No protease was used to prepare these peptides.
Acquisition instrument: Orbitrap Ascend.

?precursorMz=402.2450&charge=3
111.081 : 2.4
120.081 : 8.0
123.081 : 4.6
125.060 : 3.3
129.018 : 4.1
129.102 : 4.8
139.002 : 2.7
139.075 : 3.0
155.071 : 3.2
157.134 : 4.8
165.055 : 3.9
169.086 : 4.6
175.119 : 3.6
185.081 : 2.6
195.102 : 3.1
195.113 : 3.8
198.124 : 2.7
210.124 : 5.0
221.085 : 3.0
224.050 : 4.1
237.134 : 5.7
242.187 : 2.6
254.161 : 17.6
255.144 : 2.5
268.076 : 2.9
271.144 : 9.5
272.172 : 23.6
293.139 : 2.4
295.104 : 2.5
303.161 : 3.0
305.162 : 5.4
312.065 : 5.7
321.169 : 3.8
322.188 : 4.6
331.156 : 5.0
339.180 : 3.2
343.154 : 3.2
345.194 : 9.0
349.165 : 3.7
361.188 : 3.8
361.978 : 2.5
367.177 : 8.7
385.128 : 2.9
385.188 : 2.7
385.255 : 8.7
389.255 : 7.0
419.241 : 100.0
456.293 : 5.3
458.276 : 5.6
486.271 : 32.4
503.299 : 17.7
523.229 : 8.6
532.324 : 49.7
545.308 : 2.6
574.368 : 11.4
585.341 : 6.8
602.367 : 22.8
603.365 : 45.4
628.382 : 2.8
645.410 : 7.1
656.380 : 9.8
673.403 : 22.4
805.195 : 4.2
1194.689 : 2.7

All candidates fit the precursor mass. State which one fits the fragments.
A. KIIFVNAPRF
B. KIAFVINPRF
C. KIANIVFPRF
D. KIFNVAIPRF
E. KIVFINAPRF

Best fit: D
The number of matched b and y ions is 4 for A, 4 for B, 4 for C, 10 for D and 4 for E.

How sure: almost certain, 99%
Assigned peaks: {"y3": 419.24, "y4": 532.32, "y5": 603.37, "b4-NH3": 486.27, "b5": 602.37, "b6": 673.40, "b4": 503.30, "int(PR)": 254.16, "a5": 574.37, "b6-NH3": 656.38, "imm F": 120.08, "a6": 645.41, "b3": 389.26, "b5-NH3": 585.34, "y2-NH3": 305.16, "y3²⁺": 210.12, "y2": 322.19, "int(FNV)": 361.19, "b2": 242.19}